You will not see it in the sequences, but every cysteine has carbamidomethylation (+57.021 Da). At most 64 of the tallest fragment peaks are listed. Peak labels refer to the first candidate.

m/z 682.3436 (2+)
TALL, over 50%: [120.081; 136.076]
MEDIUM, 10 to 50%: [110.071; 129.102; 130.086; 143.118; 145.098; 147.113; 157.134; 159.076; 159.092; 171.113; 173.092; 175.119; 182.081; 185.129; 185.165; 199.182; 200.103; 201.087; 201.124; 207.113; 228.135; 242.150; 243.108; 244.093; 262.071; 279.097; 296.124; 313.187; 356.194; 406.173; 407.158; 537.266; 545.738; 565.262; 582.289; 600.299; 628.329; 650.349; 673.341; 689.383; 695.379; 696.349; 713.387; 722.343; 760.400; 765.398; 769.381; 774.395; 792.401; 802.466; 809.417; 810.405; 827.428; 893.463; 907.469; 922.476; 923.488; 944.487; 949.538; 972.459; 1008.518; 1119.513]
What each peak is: 136.076 -> Y immonium, 827.428 -> b8, 182.081 -> y1, 296.124 -> y2, 600.299 -> b6, 279.097 -> y2-NH3, 406.173 -> y3-H2O, 923.488 -> b9-NH3, 810.405 -> b8-NH3, 582.289 -> b6-H2O, 537.266 -> y4, 809.417 -> b8-H2O, 713.387 -> b7, 695.379 -> b7-H2O, 407.158 -> y3-NH3, 313.187 -> b3, 356.194 -> int NIQ, 200.103 -> b2, 673.341 -> precursor-H2O^2
Suggested sequence: QALESALNIQNY (almost certain)
Theoretical neutral mass: 1362.6779 Da | Error: -3.9 ppm | Share of listed intensity explained: 35% | Termini: one end was not made by the enzyme | Stretches of unproven order: Q1-A2, E4-A6, I9-Q10

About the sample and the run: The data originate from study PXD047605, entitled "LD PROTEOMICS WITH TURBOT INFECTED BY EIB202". organism=Scophthalmus maximus. Sample details: material: liver lipid droplets; time: 48 hours post-injection; treatment: PBS injection (control). Proteins were digested with trypsin. Run on Q Exactive HF, fragmented with HCD.